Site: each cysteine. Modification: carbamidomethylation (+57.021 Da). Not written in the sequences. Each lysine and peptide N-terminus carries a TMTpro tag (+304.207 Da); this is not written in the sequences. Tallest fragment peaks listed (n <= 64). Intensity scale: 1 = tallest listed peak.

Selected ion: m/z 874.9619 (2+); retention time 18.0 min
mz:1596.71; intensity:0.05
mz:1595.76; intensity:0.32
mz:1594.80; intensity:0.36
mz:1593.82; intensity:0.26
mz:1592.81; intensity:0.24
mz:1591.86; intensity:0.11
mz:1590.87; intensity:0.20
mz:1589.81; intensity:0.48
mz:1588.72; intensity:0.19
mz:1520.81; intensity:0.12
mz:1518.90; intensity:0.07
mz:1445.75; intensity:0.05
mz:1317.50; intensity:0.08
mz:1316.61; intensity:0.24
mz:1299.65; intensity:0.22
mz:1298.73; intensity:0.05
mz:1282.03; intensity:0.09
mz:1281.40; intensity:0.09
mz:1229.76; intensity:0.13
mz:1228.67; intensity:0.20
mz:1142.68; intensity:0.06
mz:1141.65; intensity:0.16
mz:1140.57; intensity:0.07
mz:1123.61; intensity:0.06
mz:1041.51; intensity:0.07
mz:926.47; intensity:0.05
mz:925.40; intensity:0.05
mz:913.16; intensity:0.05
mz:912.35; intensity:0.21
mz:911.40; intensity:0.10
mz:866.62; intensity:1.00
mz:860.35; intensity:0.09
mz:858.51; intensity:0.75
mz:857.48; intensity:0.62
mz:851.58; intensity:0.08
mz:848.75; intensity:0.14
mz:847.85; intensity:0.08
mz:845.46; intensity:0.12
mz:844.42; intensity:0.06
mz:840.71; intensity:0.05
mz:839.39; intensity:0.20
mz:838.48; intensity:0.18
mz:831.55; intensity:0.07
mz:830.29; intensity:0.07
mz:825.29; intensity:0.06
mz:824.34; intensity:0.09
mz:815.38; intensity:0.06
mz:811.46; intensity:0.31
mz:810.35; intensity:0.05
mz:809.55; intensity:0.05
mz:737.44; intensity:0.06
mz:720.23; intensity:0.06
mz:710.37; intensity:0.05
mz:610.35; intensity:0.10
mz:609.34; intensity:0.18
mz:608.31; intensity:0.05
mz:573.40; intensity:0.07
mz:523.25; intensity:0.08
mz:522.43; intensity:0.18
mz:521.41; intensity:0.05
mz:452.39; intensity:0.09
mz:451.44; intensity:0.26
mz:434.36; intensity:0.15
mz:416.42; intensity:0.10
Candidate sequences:
#1 ESSTESSQSAK: 99%
Modified residues: only the fixed ones
Monoisotopic mass: 1747.9085 Da
Bond coverage: 9 of 10
Species: Homo sapiens
Order not fixed by the main ion series: T4-E5
Fragment ions: 434.36 = b1 | 451.44 = y1 | 452.39 = y1 isotope | 521.41 = b2 | 522.43 = y2 | 523.25 = y2 isotope | 608.31 = b3 | 609.34 = y3 | 737.44 = y4 | 838.48 = b5 | 925.40 = b6 | 1140.57 = b8 | 1141.65 = y8 | 1142.68 = y8 isotope | 1228.67 = y9 | 1229.76 = y9 isotope

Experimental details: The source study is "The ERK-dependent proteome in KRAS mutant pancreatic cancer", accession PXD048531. The biological material was derived from Homo sapiens. Experimental condition: material: cultured cells; health: pancreatic ductal adenocarcinoma (KRAS mutant); extract: total peptides (global proteome); multiplexed conditions: SCH772984 1 uM vs vehicle (DMSO), 1 h and 24 h; fraction: 8. Cleavage enzyme: trypsin. Spectra were acquired by CID fragmentation; the instrument was Orbitrap Fusion Lumos. Fragment tolerance: 0.5 m/z.